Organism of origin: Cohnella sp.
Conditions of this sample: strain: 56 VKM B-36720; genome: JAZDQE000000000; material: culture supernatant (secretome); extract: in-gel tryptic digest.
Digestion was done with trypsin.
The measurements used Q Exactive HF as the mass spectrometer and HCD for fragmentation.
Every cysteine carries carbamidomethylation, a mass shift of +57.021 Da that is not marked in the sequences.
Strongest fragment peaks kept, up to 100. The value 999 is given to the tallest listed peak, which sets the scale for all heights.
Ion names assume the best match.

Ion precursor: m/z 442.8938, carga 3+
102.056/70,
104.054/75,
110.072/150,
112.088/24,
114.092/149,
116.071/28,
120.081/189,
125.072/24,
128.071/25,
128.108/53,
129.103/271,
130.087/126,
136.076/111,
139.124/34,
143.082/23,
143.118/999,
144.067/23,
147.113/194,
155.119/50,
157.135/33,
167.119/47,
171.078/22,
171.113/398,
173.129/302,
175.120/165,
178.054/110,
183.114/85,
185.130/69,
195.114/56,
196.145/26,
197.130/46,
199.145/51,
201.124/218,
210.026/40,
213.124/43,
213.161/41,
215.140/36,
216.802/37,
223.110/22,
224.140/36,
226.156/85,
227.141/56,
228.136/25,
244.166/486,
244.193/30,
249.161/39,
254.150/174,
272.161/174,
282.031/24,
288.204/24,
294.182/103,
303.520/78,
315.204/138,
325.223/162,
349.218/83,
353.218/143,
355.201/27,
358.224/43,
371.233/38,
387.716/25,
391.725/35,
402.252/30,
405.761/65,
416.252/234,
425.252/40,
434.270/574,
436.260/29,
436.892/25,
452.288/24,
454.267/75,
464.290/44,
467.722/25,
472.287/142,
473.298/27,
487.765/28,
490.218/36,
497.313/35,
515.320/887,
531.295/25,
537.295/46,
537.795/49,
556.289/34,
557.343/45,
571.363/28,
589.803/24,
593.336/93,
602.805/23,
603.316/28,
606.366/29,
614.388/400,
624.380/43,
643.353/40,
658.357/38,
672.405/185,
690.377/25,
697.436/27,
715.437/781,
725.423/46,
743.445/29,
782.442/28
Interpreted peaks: 147.113 [y1 +K], 294.182 [y2 +F], 197.130 [y3 2+ +V], 464.290 [y4 +A], 593.336 [y5 +E], 487.765 [y8 2+ +HMI], 556.289 [y9 2+ +H], 490.218 [b4], 467.722 [b8 2+], 129.103 [y1-H2O], 130.087 [y1-NH3], 436.892 [precursor-H2O 3+], 102.056 [imm E], 104.054 [imm M], 110.072 [imm H], 120.081 [imm F]
Sequences that fit:
  NTHHMIEAVFK (prob. 0.90)
Modifications: none
Chemical formula: C59H91N17O16S
Theoretical neutral mass: 1325.6550 Da
Share of listed intensity explained: 14%
Bonds covered: 8 of 10
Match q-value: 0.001
Protein match: Imidazoleglycerol-phosphate dehydratase (hisB, A0ABT6TPR6)
Residues: 168-178
Neutral mass: 1325.660 Da
Order not shown by the fragments: N1-T2, M5-I6